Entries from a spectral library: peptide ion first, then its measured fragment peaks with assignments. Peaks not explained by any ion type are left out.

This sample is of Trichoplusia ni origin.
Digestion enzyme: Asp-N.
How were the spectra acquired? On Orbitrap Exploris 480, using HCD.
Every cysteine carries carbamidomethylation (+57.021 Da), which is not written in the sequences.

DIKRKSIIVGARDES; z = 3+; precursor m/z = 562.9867
(201.123,318) [a2],(229.119,24) [b2],(321.209,62) [b5²⁺],(364.726,55) [b6²⁺],(367.179,52) [y7²⁺],(412.262,48) [b7-H2O²⁺],(421.267,331) [b7²⁺],(468.804,45) [b8-H2O²⁺],(469.300,32) [b8-NH3²⁺],(477.809,410) [b8²⁺]
(506.221,25) [y4],(518.340,25) [b9-H2O²⁺],(518.833,25) [b9-NH3²⁺],(524.647,33) [y14³⁺],(524.982,45) [y14³⁺ iso1],(527.343,174) [b9²⁺],(556.984,25) [prec-H2O³⁺],(557.318,49) [prec-NH3³⁺],(577.259,89) [y5],(613.412,69) [a5]
(616.270,31) [y6-H2O],(634.280,1000) [y6],(641.409,57) [b5],(665.880,32) [y12²⁺],(710.431,29) [b6-H2O],(715.339,22) [y7-H2O],(728.447,38) [b6],(729.924,295) [y13²⁺],(733.349,975) [y7],(813.532,91) [a7]
(841.525,140) [b7],(846.432,284) [y8],(954.612,56) [b8],(1046.552,33) [y10]
Match confidence: 99%